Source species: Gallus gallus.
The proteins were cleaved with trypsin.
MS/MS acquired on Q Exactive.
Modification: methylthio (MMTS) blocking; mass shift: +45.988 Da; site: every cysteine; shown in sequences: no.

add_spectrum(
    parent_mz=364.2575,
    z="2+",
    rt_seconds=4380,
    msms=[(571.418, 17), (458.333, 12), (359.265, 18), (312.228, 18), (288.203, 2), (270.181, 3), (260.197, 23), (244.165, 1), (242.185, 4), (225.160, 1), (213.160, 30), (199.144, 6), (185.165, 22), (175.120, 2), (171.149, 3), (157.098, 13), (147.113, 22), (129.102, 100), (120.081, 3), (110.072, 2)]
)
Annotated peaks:
a2 129.102
y1 147.113
b2 157.098
VV-CO internal 171.149
VL-CO internal 185.165
VV internal 199.144
VL internal 213.160
a3 242.185
y2 260.197
b3 270.181
VLV internal 312.228
y3 359.265
y4 458.333
y5 571.418
Proposed sequence: GVLVVLK
P(correct): 99%
Modified residues: none
Molecular formula: C35H66N8O8
Intensity explained: 96%
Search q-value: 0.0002
From protein: Large ribosomal subunit protein eL28 (RCJMB04_34p20, Q5F346)
Location: 59-65
Species: Gallus gallus
Precursor neutral mass: 726.500 Da